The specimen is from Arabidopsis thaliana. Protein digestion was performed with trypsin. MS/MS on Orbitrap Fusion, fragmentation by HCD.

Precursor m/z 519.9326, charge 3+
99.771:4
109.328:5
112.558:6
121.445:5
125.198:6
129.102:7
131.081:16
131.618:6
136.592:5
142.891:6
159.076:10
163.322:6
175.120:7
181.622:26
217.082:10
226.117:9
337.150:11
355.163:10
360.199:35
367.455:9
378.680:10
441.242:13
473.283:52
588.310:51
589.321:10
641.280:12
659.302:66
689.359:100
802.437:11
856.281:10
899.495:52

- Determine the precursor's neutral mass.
  1556.776 Da; that is (m/z − 1.00728) times 3.

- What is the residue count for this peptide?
  Its length is 14 residues.

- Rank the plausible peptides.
  ASEDKQPLTDLANR (prob. 0.99)

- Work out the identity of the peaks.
  a(2) = 131.081, b(2) = 159.076, y(1) = 175.120, internal SE = 217.082, internal QP = 226.117, y(3) = 360.199, b(7)^2+ = 378.680, y(8)-H2O^2+ = 441.242, y(4) = 473.283, y(5) = 588.310, b(6) = 659.302, y(6) = 689.359, y(7) = 802.437, y(8) = 899.495

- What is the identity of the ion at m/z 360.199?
  The annotation at m/z 360.199 is y(3), which stands for the last 3 residues (ANR), charge 1+.

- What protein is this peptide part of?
  Photosynthetic NDH subunit of lumenal location 3, chloroplastic (PNSL3, Q9SGH4), residues 168 to 181; the same sequence is also encoded elsewhere (other genes: 1).